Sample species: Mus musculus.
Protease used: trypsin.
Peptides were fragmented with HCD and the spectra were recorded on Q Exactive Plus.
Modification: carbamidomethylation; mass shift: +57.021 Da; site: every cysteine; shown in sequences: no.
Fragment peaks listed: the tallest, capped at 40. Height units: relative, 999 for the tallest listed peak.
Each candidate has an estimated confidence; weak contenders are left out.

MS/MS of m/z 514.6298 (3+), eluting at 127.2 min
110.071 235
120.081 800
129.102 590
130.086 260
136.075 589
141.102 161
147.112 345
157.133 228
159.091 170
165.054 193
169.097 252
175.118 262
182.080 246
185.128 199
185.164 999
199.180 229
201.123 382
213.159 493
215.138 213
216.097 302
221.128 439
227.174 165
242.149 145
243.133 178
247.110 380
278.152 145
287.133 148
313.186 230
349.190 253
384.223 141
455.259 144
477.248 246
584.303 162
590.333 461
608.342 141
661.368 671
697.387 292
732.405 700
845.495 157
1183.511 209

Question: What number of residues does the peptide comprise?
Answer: 16 amino acid residues.

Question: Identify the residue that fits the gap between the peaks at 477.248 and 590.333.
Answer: Observed 113.085, residue mass 113.084, matched to leucine or isoleucine (L/I).

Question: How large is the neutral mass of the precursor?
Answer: 1540.868 Da; that is (m/z − 1.00728) times 3.

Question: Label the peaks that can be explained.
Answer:
ion	m/z
y1	147.112
y2	278.152
y3	349.190
y4	477.248
y5	590.333
y6	661.368
y7	732.405
y8	845.495
b2	213.159
b8	697.387
y1-H2O	129.102
y1-NH3	130.086
b7-H2O	608.342
a2	185.164
internal AL-CO	157.133
internal AL	185.128
internal II-CO	199.180
internal IE-CO	215.138
internal II	227.174
internal LQ	242.149
internal IE	243.133
internal ALQ	313.186
internal AALQ	384.223

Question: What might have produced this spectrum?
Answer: VIIEGGGALAALQAMK
Confidence: firm
Could also be: -

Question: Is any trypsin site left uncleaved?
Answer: Zero.

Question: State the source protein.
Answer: Armadillo repeat-containing protein 6 (Armc6, Q8BNU0), residues 374 to 389.

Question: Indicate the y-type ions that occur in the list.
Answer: y1, y2, y3, y4, y5, y6, y7 and y8.